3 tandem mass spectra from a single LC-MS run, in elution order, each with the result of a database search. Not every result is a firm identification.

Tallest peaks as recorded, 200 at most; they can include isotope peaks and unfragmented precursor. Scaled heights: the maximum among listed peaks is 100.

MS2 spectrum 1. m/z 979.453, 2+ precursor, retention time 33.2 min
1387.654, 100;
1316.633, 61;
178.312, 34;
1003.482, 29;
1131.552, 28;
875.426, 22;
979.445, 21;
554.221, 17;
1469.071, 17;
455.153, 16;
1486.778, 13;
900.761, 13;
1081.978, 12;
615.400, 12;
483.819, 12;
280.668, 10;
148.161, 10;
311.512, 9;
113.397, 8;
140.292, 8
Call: NDGNAVAGGAGAGAGTGPMTSPK
How sure: 0.60
Other contenders: none in contention
Precursor neutral mass: 1956.891 Da
Annotation: b5-NH3 at 455.153, b6-NH3 at 554.221, y9 at 875.426, precursor^2 at 979.445, y11 at 1003.482, y13 at 1131.552, y16 at 1316.633, y17 at 1387.654

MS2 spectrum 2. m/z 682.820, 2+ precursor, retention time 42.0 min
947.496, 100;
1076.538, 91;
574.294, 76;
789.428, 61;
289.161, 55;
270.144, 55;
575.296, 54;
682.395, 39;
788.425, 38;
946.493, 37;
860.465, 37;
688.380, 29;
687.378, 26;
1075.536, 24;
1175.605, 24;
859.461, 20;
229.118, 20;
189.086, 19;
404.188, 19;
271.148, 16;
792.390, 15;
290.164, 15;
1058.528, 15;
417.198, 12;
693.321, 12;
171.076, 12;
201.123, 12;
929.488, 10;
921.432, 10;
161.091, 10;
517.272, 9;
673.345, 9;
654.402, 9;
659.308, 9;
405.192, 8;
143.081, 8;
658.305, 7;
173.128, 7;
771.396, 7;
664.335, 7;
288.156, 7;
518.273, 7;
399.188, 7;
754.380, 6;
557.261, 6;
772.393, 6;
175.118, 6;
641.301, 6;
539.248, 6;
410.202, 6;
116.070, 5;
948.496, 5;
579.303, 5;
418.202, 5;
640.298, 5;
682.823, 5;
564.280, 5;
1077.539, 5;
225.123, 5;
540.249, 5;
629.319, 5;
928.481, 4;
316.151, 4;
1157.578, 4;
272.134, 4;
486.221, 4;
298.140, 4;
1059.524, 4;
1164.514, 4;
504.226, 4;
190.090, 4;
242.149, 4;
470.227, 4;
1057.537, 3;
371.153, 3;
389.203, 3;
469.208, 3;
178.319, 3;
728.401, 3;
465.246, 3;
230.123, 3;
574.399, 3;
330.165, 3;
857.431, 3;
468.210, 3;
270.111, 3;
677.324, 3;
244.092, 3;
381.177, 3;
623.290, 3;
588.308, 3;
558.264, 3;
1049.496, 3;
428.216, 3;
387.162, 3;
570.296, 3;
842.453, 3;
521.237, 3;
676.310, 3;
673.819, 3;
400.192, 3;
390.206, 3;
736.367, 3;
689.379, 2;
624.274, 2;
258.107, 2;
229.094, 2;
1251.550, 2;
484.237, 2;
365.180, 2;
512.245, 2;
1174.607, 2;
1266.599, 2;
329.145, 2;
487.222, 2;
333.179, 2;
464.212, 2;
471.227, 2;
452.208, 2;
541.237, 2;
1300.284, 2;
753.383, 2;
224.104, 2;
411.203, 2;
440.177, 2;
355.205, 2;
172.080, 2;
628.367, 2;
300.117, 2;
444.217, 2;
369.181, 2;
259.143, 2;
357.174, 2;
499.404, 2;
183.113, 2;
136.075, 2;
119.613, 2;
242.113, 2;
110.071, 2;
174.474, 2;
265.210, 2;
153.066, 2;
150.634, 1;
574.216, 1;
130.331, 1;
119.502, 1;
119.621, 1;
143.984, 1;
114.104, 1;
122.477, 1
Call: LSDQEVEEM(ox)IR
How sure: 0.90
Other contenders: none in contention
Share of listed intensity explained: 8% | Bond coverage: 8 of 10 | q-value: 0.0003 | Precursor neutral mass: 1363.625 Da
Annotation: a2 at 173.128, y1 at 175.118, b2-H2O at 183.113, b2 at 201.123, a3 at 288.156, b3-H2O at 298.140, b3 at 316.151, y4 at 564.280, y5-CH4SO at 629.319, precursor-H2O^2 at 673.819, precursor^2 at 682.823, y5 at 693.321, y6 at 792.390, y7-CH4SO at 857.431, y7 at 921.432, y8 at 1049.496, y9 at 1164.514, y10 at 1251.550
Another precursor seems to contribute: STVESATIGIDNR (2+, m/z 681.85): b2 at 189.086, y2 at 289.161, y3 at 404.188, b4 at 417.198, b5 at 504.226, y4 at 517.272, y5 at 574.294, b7 at 676.310, y6 at 687.378, y7 at 788.425, y8 at 859.461, y9 at 946.493, y10 at 1075.536, y11 at 1174.607

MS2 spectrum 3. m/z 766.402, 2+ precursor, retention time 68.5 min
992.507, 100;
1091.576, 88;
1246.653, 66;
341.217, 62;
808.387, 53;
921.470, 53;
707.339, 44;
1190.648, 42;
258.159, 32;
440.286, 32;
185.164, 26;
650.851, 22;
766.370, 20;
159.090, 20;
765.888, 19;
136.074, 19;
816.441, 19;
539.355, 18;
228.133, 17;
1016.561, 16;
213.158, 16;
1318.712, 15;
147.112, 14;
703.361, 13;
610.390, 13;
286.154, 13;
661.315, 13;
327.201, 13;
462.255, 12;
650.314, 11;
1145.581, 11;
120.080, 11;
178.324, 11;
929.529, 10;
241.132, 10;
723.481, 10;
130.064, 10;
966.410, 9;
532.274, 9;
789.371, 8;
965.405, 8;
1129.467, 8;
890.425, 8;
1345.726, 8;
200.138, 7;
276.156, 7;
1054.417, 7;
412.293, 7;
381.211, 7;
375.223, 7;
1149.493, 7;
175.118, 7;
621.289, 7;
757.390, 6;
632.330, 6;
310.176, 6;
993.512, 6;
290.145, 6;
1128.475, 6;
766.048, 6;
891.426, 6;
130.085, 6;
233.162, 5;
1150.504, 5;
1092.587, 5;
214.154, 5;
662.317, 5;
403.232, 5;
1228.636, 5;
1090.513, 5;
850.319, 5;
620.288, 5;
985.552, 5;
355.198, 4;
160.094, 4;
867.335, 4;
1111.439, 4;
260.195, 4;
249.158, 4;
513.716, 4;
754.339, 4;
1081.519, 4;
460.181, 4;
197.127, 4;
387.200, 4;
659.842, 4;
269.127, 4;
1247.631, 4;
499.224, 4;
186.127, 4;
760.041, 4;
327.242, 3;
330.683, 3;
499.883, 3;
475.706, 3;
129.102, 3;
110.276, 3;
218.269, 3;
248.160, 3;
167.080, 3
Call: WVTESILAQEDLK
How sure: 0.99
Other contenders: none in contention
Share of listed intensity explained: 20% | Bond coverage: 11 of 12 | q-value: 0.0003 | Precursor neutral mass: 1530.789 Da
Annotation: y1-H2O at 129.102, y1-NH3 at 130.085, y1 at 147.112, immonium W at 159.090, immonium W iso1 at 160.094, a2 at 258.159, y2 at 260.195, b2 at 286.154, y3 at 375.223, b3 at 387.200, y5 at 632.330, y6 at 703.361, precursor-H2O^2 at 757.390, y7 at 816.441, y8 at 929.529, y9 at 1016.561, y11-H2O at 1228.636, y11 at 1246.653, y12 at 1345.726
Another precursor seems to contribute: LVQVVALTGGMSVEK (2+, m/z 765.93): b2 at 213.158, y2 at 276.156, b3 at 341.217, b4 at 440.286, y4 at 462.255, b5 at 539.355, b6 at 610.390, y6 at 650.314, y7 at 707.339, y8 at 808.387, y9 at 921.470, y10 at 992.507, y11 at 1091.576, y12 at 1190.648

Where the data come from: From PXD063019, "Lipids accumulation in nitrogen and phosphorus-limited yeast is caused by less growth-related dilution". Species in the dataset: Yarrowia lipolytica and Rhodotorula toruloides. Conditions of this sample: strain: IFO0880; material: cells; method: label-free data-dependent acquisition, Orbitrap Fusion Lumos. Protein cleavage by trypsin. The technique used to fragment the peptides was HCD.